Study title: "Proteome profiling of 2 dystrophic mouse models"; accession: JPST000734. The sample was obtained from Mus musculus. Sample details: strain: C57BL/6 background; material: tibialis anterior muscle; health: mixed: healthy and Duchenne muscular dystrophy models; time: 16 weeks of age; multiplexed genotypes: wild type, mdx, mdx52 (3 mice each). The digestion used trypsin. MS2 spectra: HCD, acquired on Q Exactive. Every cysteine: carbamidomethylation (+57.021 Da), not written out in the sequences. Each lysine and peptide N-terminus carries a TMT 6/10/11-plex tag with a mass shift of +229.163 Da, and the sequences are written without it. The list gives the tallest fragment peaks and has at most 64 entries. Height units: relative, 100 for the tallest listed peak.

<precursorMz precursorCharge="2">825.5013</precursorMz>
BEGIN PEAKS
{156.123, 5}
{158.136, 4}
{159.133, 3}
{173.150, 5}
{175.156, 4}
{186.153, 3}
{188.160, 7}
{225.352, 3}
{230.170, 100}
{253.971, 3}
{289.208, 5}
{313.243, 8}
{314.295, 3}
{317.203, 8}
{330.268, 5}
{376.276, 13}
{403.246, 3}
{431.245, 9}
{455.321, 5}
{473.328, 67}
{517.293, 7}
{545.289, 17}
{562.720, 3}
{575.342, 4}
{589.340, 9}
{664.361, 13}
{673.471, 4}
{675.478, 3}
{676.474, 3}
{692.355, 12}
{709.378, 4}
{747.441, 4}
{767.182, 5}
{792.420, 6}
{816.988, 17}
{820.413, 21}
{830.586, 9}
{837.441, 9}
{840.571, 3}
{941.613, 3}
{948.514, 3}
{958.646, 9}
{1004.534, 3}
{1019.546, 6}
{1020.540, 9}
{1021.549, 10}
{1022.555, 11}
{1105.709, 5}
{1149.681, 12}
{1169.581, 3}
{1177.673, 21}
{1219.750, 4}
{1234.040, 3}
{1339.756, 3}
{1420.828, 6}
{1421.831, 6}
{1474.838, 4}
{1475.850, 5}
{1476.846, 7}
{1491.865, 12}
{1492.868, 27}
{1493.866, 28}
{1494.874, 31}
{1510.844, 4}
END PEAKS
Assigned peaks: 376.276 is y1+ +K | 473.328 is y2+ +P | 830.586 is y3+ +K | 958.646 is y4+ +Q | 1105.709 is y5+ +F | 1219.750 is y6+ +N | 317.203 is b1+ +S | 431.245 is b2+ +N | 545.289 is b3+ +N | 692.355 is b4+ +F | 820.413 is b5+ +Q | 1177.673 is b6+ +K | 589.340 is b6++ | 455.321 is y2-H2O+ | 941.613 is y4-NH3+ | 289.208 is a1+ | 403.246 is a2+ | 517.293 is a3+ | 664.361 is a4+ | 792.420 is a5+ | 1149.681 is a6+ | 816.988 is precursor-NH3++ | 747.441 is internal NFQK | 230.170 is whole tag
Shortlist:
#1 SNNFQKPK | 99%
Modifications: only the fixed ones; Calculated mass: 1648.9869 Da; Precursor mass error: +0.7 ppm; Bonds covered: 7 of 7; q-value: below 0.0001; Observed mass: 1648.988 Da; Order not shown by the fragments: none